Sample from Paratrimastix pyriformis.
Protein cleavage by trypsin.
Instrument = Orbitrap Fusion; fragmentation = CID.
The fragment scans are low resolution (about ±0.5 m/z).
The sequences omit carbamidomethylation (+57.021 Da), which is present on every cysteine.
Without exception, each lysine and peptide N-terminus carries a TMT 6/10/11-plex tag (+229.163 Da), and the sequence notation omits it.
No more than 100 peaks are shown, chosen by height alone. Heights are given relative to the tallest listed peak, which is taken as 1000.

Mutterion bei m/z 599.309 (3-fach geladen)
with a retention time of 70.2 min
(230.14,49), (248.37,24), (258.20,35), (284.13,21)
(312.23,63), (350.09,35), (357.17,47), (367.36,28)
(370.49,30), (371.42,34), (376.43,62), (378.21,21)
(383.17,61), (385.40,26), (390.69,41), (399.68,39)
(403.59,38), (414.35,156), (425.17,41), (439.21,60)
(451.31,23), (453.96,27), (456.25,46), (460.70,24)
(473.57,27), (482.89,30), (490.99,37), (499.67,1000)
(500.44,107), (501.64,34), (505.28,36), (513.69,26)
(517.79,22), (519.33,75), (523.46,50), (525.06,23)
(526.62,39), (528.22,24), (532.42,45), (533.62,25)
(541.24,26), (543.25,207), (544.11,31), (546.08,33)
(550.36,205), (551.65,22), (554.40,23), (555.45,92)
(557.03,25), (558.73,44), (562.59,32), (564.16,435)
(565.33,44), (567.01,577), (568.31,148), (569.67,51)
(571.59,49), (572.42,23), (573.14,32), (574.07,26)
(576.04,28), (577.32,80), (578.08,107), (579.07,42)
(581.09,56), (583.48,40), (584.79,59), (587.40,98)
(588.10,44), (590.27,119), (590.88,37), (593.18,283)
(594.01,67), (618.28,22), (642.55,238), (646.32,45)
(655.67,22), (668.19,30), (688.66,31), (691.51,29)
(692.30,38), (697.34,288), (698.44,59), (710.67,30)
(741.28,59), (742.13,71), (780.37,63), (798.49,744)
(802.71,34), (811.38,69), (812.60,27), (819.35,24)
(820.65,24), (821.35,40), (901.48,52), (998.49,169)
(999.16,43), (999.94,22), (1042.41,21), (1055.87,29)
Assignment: ALPGETPCVVCAHR
Probability: 99%
PTMs: only the fixed ones | Theoretical neutral mass: 1794.9072 Da | Cleavages seen: 9 of 13 | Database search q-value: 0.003 | Organism: Paratrimastix pyriformis | Termini: one end was not made by the enzyme
Ion assignments: y2 (312.23), y3 (383.17), b2 (414.35), y8++ (499.67), y4 (543.25), y4 iso1 (544.11), y9++ or b4-H2O (550.36), b4 (568.31), b9++ (578.08), b5 (697.34), b6 (798.49), y7 (901.48), y8 (998.49)